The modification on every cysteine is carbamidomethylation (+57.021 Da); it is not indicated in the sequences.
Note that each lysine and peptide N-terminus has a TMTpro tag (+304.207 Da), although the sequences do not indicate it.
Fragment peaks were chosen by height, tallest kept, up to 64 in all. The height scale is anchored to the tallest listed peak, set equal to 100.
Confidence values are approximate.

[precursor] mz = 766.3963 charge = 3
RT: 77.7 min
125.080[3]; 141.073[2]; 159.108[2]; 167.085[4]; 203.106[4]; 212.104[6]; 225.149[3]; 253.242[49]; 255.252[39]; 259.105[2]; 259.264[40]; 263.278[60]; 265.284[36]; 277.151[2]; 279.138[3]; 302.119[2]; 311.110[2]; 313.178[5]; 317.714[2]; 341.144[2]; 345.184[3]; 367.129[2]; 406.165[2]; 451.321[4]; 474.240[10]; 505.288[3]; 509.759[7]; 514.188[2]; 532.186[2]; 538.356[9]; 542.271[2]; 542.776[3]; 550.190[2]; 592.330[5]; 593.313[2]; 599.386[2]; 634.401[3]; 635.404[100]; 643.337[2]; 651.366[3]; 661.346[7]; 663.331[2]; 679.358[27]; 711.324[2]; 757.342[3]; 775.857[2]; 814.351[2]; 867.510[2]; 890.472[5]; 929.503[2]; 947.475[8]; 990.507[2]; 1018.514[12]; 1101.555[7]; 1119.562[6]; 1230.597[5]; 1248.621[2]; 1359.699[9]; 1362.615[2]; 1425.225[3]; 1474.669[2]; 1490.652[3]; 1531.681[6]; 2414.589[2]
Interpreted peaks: 451.321 -> y1, 505.288 -> b2, 538.356 -> y2, 592.330 -> b3, 635.404 -> y3, 651.366 -> a4, 661.346 -> b4-H2O, 679.358 -> b4, 947.475 -> b7, 1018.514 -> b8, 1101.555 -> b9-H2O, 1119.562 -> b9, 1230.597 -> b10-H2O, 1248.621 -> b10, 1474.669 -> b12-H2O, 1531.681 -> b13-H2O
Proposed peptide: EASSPNGATEEDGIPSK
Reliability: very strong
Alternative assignments: none
Modified residues: only the fixed ones
Error: -0.4 ppm
Share of listed intensity explained: 37%
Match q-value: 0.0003
Precursor neutral mass: 2296.167 Da

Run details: The specimen is from Cricetulus griseus. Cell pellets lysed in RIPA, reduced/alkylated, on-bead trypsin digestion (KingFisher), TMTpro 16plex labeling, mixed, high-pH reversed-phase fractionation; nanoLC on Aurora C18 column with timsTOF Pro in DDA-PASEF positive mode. Recorded for this sample: run type: fraction series; strain: CHO-K1 GS; material: cells; extract: tryptic peptides, high pH reversed-phase fraction; fraction: fraction 1. Cleaved with trypsin. For these measurements the instrument was timsTOF Pro.